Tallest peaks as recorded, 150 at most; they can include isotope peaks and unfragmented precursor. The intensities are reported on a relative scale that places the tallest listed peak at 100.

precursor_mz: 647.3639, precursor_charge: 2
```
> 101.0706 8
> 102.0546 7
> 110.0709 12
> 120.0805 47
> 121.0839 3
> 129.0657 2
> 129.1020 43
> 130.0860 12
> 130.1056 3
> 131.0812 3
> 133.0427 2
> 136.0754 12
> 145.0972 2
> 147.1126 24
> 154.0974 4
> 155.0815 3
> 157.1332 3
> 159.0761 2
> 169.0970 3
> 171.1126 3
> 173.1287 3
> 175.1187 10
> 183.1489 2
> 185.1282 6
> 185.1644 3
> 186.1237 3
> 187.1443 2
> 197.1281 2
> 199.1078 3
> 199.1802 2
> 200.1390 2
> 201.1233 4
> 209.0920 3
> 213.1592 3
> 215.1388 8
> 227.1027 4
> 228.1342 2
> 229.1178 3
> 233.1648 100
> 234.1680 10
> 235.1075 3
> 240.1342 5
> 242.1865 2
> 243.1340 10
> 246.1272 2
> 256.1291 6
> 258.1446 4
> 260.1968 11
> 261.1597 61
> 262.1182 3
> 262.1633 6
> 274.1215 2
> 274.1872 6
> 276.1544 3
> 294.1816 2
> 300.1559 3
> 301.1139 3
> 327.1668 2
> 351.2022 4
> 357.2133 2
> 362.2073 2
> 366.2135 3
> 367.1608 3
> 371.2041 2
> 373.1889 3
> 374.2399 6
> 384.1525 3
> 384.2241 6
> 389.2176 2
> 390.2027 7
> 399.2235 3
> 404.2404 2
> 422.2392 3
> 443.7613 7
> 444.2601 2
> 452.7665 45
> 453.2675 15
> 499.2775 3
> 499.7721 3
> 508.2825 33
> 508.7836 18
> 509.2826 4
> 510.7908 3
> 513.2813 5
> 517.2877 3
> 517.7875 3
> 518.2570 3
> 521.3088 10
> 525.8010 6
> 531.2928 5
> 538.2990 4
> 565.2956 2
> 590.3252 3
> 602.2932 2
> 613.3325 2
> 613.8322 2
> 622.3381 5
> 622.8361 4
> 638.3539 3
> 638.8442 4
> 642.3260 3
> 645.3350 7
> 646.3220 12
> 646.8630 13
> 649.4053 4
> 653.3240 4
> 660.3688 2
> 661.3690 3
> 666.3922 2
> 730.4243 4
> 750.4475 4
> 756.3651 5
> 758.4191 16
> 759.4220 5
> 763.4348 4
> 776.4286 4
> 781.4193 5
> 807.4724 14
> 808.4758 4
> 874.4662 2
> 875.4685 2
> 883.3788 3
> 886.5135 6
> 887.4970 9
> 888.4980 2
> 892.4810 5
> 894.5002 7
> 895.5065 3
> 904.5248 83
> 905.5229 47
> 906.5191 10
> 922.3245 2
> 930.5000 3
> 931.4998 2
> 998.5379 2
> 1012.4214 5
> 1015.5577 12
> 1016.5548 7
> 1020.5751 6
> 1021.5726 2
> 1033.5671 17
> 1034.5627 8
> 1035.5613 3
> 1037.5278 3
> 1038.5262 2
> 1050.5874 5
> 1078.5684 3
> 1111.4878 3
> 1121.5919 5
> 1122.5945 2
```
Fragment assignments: [(120.0805, "imm(F)"), (121.0839, "imm(F) 13C"), (129.1020, "y1-H2O"), (130.0860, "y1-NH3"), (130.1056, "y1-H2O 13C"), (131.0812, "int. GT-CO"), (147.1126, "y1"), (155.0815, "int. PG"), (159.0761, "int. GT"), (199.1078, "int. Q[Deamidated]P-CO"), (200.1390, "int. NL-CO"), (215.1388, "int. LQ[Deamidated]-CO"), (227.1027, "int. Q[Deamidated]P"), (228.1342, "int. NL"), (233.1648, "a2"), (234.1680, "a2 13C"), (242.1865, "y2-H2O"), (243.1340, "int. LQ[Deamidated]"), (256.1291, "int. PGT"), (260.1968, "y2"), (261.1597, "b2"), (262.1182, "int. FN"), (262.1633, "b2 13C"), (357.2133, "y3-NH3"), (362.2073, "a3"), (374.2399, "y3"), (384.2241, "int. PGTK"), (390.2027, "b3"), (404.2404, "y7²⁺"), (443.7613, "y8-H2O²⁺"), (444.2601, "y8-H2O²⁺ 13C"), (452.7665, "y8²⁺"), (453.2675, "y8²⁺ 13C"), (508.2825, "y9-H2O²⁺"), (508.7836, "y9-H2O²⁺ 13C"), (509.2826, "y9-H2O²⁺ 13C2"), (517.2877, "y9²⁺"), (517.7875, "y9²⁺ 13C"), (521.3088, "y4"), (531.2928, "int. PGTKF"), (638.3539, "precursor-H2O²⁺"), (638.8442, "precursor-NH3²⁺"), (645.3350, "int. PGTKFN"), (649.4053, "y5"), (750.4475, "y6"), (807.4724, "y7"), (808.4758, "y7 13C"), (886.5135, "y8-H2O"), (887.4970, "y8-NH3"), (888.4980, "y8-NH3 13C"), (904.5248, "y8"), (905.5229, "y8 13C"), (906.5191, "y8 13C2"), (1015.5577, "y9-H2O"), (1016.5548, "y9-H2O 13C"), (1033.5671, "y9"), (1034.5627, "y9 13C"), (1035.5613, "y9 13C2")]
Shortlist:
1. FLQ[Deamidated]PGTKFNLK: confident, 99%
Modifications: deamidation on Q3
Elemental formula: C62H96N14O16
Precursor error: +0.3 ppm
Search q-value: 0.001
Neutral mass: 1292.713 Da

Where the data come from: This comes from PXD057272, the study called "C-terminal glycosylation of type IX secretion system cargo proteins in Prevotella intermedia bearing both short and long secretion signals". Organism: Prevotella intermedia ATCC 25611 = DSM 20706. Digest: trypsin. Instrument for these spectra: Orbitrap Fusion Lumos.